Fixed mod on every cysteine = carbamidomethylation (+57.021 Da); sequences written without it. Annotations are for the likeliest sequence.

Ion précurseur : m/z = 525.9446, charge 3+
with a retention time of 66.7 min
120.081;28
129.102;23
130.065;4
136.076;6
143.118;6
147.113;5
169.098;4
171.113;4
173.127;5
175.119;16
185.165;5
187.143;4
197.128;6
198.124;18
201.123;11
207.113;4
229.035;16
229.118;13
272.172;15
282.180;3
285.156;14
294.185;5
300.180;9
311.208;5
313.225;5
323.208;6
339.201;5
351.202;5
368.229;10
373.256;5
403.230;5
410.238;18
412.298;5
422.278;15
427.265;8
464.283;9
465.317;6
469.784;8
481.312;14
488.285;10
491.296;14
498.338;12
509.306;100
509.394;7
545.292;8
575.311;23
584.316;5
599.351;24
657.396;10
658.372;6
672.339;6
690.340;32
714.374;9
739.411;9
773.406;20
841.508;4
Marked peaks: 175.119: y1, 198.124: b2-H2O, 373.256: y3, 488.285: y4, 545.292: b5, 575.311: y5, 658.372: b6, 672.339: y6-H2O, 690.340: y6, 773.406: b7
Leading candidate: KSELSLDLDSDVVR
Chance of being right: 99%
Monoisotopic mass: 1574.8152 Da
Precursor mass error: -2.0 ppm
Matched intensity: 22%
Bonds covered: 8 of 13
Species: Homo sapiens
Neutral mass: 1574.812 Da

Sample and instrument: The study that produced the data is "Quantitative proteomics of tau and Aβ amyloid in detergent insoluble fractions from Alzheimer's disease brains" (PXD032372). The sample originates from Homo sapiens. Protein cleavage by trypsin. Mass spectrometer: Orbitrap Eclipse. Fragmentation method: HCD.